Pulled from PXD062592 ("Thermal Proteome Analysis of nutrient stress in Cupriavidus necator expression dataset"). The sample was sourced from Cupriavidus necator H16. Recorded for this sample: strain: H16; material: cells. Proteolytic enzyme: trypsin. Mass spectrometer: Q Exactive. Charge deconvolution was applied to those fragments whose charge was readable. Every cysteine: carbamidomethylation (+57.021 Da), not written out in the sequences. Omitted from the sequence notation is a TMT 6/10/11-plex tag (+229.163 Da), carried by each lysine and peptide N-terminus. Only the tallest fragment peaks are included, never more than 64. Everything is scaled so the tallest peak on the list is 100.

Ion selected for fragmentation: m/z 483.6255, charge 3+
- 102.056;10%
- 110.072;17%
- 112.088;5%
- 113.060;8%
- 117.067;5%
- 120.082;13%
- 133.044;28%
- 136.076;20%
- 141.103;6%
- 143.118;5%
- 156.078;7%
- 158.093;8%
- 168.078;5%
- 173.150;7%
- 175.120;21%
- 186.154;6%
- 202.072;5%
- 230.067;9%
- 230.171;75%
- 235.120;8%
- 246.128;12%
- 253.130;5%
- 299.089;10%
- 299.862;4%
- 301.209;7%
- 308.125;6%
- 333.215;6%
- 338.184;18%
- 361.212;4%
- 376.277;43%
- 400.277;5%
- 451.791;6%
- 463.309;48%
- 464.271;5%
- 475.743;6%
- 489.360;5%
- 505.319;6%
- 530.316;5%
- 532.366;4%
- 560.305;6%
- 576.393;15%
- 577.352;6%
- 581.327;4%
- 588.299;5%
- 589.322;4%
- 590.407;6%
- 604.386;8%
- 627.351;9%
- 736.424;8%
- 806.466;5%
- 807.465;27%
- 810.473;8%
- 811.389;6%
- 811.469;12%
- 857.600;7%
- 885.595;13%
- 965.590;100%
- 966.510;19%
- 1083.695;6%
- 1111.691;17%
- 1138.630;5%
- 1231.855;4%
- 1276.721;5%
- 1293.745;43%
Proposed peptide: AVQKPEYR
How sure: high
Elemental formula: C60[13C]8H111N15[15N]2O17 | Calculated monoisotopic mass: 1447.8553 Da | Explained intensity: 26% | Cleavages seen: 5 of 7 | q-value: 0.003 | Order not fixed by the main ion series: Q3-K4, P5-E6
Interpreted peaks:
- 102.056;10% = imm. E
- 110.072;17% = ?
- 112.088;5% = imm. R-NH3
- 113.060;8% = ?
- 117.067;5% = ?
- 120.082;13% = ?
- 133.044;28% = ?
- 136.076;20% = imm. Y
- 141.103;6% = ?
- 143.118;5% = ?
- 156.078;7% = ?
- 158.093;8% = y1-NH3
- 168.078;5% = ?
- 173.150;7% = ?
- 175.120;21% = y1
- 186.154;6% = ?
- 202.072;5% = ?
- 230.067;9% = ?
- 230.171;75% = cleaved tag
- 235.120;8% = ?
- 246.128;12% = ?
- 253.130;5% = ?
- 299.089;10% = ?
- 299.862;4% = ?
- 301.209;7% = b1
- 308.125;6% = ?
- 333.215;6% = ?
- 338.184;18% = y2
- 361.212;4% = ?
- 376.277;43% = ?
- 400.277;5% = b2
- 451.791;6% = ?
- 463.309;48% = ?
- 464.271;5% = ?
- 475.743;6% = ?
- 489.360;5% = ?
- 505.319;6% = ?
- 530.316;5% = ?
- 532.366;4% = ?
- 560.305;6% = ?
- 576.393;15% = ?
- 577.352;6% = ?
- 581.327;4% = ?
- 588.299;5% = ?
- 589.322;4% = ?
- 590.407;6% = ?
- 604.386;8% = ?
- 627.351;9% = ?
- 736.424;8% = ?
- 806.466;5% = ?
- 807.465;27% = ?
- 810.473;8% = ?
- 811.389;6% = ?
- 811.469;12% = ?
- 857.600;7% = a4
- 885.595;13% = b4
- 965.590;100% = ?
- 966.510;19% = ?
- 1083.695;6% = a6
- 1111.691;17% = b6
- 1138.630;5% = ?
- 1231.855;4% = ?
- 1276.721;5% = ?
- 1293.745;43% = ?